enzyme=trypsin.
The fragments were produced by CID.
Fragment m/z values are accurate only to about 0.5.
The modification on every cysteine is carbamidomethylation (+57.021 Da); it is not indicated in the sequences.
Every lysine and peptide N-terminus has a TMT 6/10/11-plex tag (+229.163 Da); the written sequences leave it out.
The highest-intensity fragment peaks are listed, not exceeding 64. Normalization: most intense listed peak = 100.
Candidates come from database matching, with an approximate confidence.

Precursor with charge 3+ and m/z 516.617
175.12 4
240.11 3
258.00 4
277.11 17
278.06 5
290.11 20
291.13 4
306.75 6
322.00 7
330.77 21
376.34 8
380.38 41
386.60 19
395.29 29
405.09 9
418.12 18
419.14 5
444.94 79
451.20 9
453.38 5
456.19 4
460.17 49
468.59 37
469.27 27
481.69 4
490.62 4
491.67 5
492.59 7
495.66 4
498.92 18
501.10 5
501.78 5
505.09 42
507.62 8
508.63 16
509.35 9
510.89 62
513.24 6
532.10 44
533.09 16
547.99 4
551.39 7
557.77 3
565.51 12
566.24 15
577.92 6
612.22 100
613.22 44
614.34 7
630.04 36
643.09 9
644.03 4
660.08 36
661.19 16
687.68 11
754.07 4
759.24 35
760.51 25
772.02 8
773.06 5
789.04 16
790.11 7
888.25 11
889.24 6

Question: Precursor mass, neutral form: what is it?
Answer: 1546.829 Da, where the mass equals 3 times (m/z − 1.00728).

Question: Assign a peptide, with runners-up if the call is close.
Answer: LLGVFEQNQDR - very high, 99%

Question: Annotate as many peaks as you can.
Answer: 175.12 = y1, 290.11 = y2, 418.12 = y3, 532.10 = y4, 660.08 = y5, 330.77 = y5++, 789.04 = y6, 395.29 = y6++, 468.59 = y7++, 456.19 = b2, 513.24 = b3, 612.22 = b4, 759.24 = b5, 380.38 = b5++, 888.25 = b6, 444.94 = b6++, 508.63 = b7++, 566.24 = b8++, 630.04 = b9++, 687.68 = b10++, 643.09 = y5-NH3, 419.14 = y3 13C, 533.09 = y4 13C, 613.22 = b4 13C, 644.03 = y5-NH3 13C, 661.19 = y5 13C, 790.11 = y6 13C, 889.24 = b6 13C

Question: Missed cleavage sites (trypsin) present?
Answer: Missed cleavages: none.